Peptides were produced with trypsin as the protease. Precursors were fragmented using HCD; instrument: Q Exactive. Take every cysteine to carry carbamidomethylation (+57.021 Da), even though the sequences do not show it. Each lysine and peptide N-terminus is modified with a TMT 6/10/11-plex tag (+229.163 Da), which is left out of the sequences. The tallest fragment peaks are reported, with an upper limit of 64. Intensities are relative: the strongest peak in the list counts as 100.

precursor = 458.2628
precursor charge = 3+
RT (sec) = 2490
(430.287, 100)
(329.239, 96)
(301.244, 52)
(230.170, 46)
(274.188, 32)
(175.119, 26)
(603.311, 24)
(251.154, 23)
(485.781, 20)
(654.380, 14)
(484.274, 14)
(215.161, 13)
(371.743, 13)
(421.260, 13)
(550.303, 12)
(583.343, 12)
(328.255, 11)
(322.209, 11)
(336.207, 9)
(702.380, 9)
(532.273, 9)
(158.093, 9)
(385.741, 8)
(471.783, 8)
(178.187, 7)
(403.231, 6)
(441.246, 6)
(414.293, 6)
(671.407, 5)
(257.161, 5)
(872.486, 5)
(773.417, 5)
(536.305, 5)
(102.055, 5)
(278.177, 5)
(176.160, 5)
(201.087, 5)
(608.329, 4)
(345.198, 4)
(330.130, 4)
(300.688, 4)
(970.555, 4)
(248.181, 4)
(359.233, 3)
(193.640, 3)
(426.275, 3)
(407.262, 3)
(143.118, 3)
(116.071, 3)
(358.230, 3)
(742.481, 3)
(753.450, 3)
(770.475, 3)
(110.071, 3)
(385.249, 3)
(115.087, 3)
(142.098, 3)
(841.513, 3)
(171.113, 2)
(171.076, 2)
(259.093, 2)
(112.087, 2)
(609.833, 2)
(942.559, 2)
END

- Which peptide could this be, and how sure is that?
  * RDVAVAEEVR (confidence 99%)

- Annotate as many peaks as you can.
  175.119: y(1)+
274.188: y(2)+
403.231: y(3)+
532.273: y(4)+
603.311: y(5)+
702.380: y(6)+
773.417: y(7)+
872.486: y(8)+
193.640: b(1)++
251.154: b(2)++
300.688: b(3)++
671.407: b(4)+
336.207: b(4)++
770.475: b(5)+
385.741: b(5)++
841.513: b(6)+
421.260: b(6)++
970.555: b(7)+
485.781: b(7)++
550.303: b(8)++
158.093: y(1)-NH3+
257.161: y(2)-NH3+
484.274: b(2)-NH3+
583.343: b(3)-NH3+
654.380: b(4)-NH3+
753.450: b(5)-NH3+
742.481: a(5)+
942.559: a(7)+
330.130: internal-AEE
102.055: imm. E
112.087: imm. R-NH3
230.170: tag ion

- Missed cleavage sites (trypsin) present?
  1 in total, after R1.

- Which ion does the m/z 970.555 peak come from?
  The peak at m/z 970.555 comes from b(7)+, that is, the first 7 residues (RDVAVAE), charge 1+.